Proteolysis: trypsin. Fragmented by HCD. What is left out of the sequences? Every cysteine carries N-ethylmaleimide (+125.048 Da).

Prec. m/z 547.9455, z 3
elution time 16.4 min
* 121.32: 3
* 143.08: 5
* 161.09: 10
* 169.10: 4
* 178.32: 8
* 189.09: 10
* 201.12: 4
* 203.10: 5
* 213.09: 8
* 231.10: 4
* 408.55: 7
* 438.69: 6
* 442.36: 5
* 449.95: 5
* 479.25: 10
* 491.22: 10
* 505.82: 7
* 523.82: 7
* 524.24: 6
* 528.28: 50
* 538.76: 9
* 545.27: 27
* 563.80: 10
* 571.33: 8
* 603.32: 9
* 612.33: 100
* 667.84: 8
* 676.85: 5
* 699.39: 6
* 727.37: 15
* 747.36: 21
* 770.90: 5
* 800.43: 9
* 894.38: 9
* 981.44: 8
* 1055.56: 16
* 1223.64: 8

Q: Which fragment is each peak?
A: 161.09 (a2), 169.10 (internal PA), 189.09 (b2), 203.10 (internal TE-CO), 213.09 (internal TE-H2O), 231.10 (internal TE), 528.28 (y11 2+), 563.80 (y12 2+), 571.33 (y6), 603.32 (y13-H2O 2+), 612.33 (y13 2+), 667.84 (y14-H2O 2+), 676.85 (y14 2+), 699.39 (y7), 727.37 (y15 2+), 800.43 (y8), 1055.56 (y11), 1223.64 (y13)

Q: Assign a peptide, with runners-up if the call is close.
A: TSTEPAPSATQGGRPGK (0.99)

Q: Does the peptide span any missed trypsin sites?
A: The peptide contains none.

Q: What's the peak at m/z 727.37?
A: m/z 727.37 represents y15 2+, namely the last 15 residues (TEPAPSATQGGRPGK), charge 2+.